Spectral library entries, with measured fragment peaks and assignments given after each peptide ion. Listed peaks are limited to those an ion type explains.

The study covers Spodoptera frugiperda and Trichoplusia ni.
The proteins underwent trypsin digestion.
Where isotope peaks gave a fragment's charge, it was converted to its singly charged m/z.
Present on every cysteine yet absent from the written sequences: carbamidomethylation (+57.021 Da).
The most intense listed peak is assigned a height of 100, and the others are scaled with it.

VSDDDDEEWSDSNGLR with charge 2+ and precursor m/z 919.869
159.093   6 [imm. W]
159.113   22 [a2]
169.097   8 [b2-H2O]
175.119   28 [y1]
185.057   4 [int. SD-H2O]
187.108   22 [b2]
203.066   19 [int. SD]
231.061   18 [int. DD]
245.077   11 [int. DE]
259.092   6 [int. EE]
284.124   9 [b3-H2O]
288.203   5 [y2]
302.135   5 [b3]
318.093   15 [int. SDD]
345.224   15 [y3]
346.088   19 [int. DDD]
360.103   6 [int. DDE]
374.121   8 [int. DEE]
417.162   6 [b4]
433.120   16 [int. SDDD]
459.268   9 [y4]
461.112   7 [int. DDDD]
532.191   5 [b5]
546.300   67 [y5]
629.209   6 [b6-H2O]
661.326   28 [y6]
748.358   92 [y7]
934.437   100 [y8]
1045.469   13 [y9-H2O]
1063.481   55 [y9]
1174.513   12 [y10-H2O]
1192.523   31 [y10]
1307.551   24 [y11]
1422.578   15 [y12]
1537.599   10 [y13]
1652.632   9 [y14]
Estimated probability: 99%

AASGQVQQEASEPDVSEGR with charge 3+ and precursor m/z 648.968
115.087   9 [a2]
143.082   8 [b2]
158.091   3 [y1-NH3]
175.119   12 [y1]
185.092   8 [int. PD-CO]
186.086   3 [int. GQ]
187.108   3 [int. VS]
189.087   2 [int. SE-CO]
199.072   7 [int. SE-H2O]
212.103   2 [b3-H2O]
213.087   16 [int. PD]
217.082   5 [int. SE]
228.135   3 [int. QV]
230.113   4 [b3]
232.140   12 [y2]
240.098   7 [int. QE-H2O]
257.125   4 [int. QQ]
258.108   5 [int. QE]
273.120   7 [int. SGQ]
344.157   3 [y3-NH3]
372.189   3 [int. SGQV]
415.193   7 [b5]
448.215   19 [y4]
496.253   3 [b6-H2O]
547.284   37 [y5]
662.311   20 [y6]
753.346   2 [b8-NH3]
759.364   100 [y7]
770.384   7 [b8]
870.396   4 [y8-H2O]
888.403   7 [y8]
899.422   4 [b9]
975.435   13 [y9]
1046.476   7 [y10]
Estimated probability: 99%